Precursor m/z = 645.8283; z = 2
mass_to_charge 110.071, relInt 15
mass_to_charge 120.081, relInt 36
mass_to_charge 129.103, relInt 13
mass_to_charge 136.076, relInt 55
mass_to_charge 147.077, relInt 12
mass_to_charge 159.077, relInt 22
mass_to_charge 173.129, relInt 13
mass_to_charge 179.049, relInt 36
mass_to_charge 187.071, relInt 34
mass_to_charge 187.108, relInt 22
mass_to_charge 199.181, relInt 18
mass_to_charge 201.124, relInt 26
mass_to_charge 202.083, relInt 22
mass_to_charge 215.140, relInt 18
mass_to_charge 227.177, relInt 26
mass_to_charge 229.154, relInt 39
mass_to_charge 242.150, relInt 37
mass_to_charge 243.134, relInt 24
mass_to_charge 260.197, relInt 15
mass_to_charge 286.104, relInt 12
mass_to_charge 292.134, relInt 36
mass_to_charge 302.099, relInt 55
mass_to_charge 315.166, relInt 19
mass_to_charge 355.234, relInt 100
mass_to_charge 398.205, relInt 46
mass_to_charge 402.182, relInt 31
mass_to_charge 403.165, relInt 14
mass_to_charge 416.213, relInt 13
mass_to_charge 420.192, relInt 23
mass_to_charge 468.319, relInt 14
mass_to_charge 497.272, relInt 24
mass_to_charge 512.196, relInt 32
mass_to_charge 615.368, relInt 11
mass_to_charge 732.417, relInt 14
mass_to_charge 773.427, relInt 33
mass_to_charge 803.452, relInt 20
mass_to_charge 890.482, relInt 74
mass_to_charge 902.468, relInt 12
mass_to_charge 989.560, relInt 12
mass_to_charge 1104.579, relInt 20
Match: GEDVSALETELK (99%)
Modifications: none
Formula: C54H91N13O23
Calculated mass: 1289.6351 Da
Error: +5.4 ppm
Bond coverage: 6 of 11
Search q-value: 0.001
Protein's organism: Danio rerio
Assigned peaks: y2+ 260.197 | y6+ 732.417 | y7+ 803.452 | y8+ 890.482 | y9+ 989.560 | y10+ 1104.579 | b2+ 187.071 | b3+ 302.099 | y1-H2O+ 129.103 | a2+ 159.077

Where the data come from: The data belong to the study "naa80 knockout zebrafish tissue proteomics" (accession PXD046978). The sample derives from Danio rerio. Zebrafish carrying CRISPR knockout alleles of naa80, the actin N-terminal acetyltransferase, were used to test whether Naa80 acetylates actins in vivo. Skeletal muscle, heart and gut from wild-type, heterozygous and homozygous (two allele) adult fish were analysed by shotgun proteomics to read actin N-terminal acetylation status. Protein digestion was performed with trypsin. Fragmentation by HCD; spectra measured on Orbitrap Exploris 480.